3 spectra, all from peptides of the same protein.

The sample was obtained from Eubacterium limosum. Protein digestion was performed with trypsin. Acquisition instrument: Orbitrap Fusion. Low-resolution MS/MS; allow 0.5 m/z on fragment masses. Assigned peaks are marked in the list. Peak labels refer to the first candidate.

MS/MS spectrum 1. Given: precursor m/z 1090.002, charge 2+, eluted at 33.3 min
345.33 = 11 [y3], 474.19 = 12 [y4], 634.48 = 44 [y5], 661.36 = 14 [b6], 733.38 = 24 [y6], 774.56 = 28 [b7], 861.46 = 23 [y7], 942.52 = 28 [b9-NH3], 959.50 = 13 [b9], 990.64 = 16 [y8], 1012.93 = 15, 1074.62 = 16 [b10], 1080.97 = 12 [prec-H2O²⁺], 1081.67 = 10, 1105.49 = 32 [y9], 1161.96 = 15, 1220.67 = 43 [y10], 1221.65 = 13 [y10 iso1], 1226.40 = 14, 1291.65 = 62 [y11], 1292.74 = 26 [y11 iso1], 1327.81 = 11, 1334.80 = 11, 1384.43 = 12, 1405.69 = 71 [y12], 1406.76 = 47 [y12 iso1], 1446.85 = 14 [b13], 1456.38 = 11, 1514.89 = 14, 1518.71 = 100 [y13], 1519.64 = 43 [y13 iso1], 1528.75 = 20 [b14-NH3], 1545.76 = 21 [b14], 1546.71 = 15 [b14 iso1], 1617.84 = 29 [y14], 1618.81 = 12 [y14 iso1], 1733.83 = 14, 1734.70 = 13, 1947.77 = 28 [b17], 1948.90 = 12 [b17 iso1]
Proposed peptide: GEDFLVLNADDEQVC[Carbamidomethyl]ELGR
Assignment confidence: firm

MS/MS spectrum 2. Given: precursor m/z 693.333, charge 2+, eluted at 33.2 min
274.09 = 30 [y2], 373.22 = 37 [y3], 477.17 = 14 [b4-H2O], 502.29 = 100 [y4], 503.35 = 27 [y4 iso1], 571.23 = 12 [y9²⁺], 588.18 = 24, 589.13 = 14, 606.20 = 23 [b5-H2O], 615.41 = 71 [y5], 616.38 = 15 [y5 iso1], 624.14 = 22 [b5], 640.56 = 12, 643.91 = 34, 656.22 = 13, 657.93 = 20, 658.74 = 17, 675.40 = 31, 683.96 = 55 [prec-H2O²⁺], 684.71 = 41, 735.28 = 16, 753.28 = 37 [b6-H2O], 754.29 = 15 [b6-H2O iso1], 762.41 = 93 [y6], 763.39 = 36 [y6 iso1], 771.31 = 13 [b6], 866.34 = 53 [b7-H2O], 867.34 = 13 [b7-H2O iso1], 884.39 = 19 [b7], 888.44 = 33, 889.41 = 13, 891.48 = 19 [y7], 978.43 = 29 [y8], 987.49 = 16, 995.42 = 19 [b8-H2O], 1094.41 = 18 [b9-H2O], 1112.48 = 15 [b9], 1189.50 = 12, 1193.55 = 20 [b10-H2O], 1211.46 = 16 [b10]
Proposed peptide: EDYSEFIEVVR
Assignment confidence: firm

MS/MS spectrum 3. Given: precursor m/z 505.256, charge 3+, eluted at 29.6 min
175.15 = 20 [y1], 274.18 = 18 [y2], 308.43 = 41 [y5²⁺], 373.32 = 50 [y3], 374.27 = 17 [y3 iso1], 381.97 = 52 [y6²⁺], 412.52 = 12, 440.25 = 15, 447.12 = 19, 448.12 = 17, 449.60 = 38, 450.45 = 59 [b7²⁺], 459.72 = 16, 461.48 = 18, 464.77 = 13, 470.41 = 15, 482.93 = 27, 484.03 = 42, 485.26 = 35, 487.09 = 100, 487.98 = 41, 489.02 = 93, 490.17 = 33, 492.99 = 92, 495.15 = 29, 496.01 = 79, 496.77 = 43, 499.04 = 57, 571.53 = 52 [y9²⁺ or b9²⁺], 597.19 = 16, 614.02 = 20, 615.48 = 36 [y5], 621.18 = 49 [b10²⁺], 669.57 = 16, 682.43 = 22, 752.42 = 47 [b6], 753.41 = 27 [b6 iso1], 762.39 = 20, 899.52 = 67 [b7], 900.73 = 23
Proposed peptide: KEDYSEFIEVVR
Assignment confidence: firm

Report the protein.
UDP-N-acetylmuramoylalanine--D-glutamate ligase (murD, A0AAC9QXR6).

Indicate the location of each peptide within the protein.
GEDFLVLNADDEQVCELGR (217-235), KEDYSEFIEVVR (364-375), EDYSEFIEVVR (365-375).

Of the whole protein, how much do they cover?
Sequence coverage is 7% (31 of 458 residues).